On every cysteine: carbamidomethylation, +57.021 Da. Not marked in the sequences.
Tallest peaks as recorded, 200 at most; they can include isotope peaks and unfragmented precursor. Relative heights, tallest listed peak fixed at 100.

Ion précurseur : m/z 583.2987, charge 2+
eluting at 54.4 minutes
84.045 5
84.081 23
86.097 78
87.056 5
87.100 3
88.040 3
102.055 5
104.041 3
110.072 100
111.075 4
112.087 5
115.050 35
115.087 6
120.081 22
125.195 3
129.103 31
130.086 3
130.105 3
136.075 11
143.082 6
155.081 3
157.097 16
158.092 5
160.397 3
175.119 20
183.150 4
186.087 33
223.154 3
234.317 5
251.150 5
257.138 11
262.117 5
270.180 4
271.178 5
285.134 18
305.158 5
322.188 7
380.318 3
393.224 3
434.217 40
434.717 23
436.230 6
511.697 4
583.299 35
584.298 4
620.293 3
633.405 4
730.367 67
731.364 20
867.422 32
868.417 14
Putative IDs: {"[+43.0058]-AALHFFNFR": 0.99}
Modified residues: carbamylation on the N-terminus; Molecular formula: C56H76N16O12; Calculated monoisotopic mass: 1164.5829 Da; Matched intensity: 78%; Cleavages seen: 7 of 8; Source protein: Retinoic acid receptor responder protein 1 (RARRES1, P49788); Position in protein: 65-73
Assigned peaks: 86.097 [immonium L/I]; 87.056 [a1]; 87.100 [immonium L/I iso1]; 110.072 [immonium H]; 111.075 [immonium H iso1]; 112.087 [immonium R-NH3]; 115.050 [b1]; 120.081 [immonium F]; 158.092 [a2]; 175.119 [y1]; 186.087 [b2]; 223.154 [internal LH-CO]; 251.150 [internal LH]; 257.138 [internal HF-CO]; 262.117 [internal FN]; 271.178 [a3]; 285.134 [internal HF]; 305.158 [y2-NH3]; 322.188 [y2]; 434.217 [y6^2]; 434.717 [y6^2 iso1]; 436.230 [b4]; 583.299 [prec^2]; 730.367 [b6]; 731.364 [b6 iso1]; 867.422 [y6]

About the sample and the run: The sample under study is from Homo sapiens. Experimental condition: material: lung tissue; clinical group: lung squamous cell carcinoma tumor; method: label-free LC-MS/MS, Q Exactive, basic reversed-phase fractionation; fraction: bRPLC fraction 08. Digestion was done with trypsin. Ions fragmented via HCD.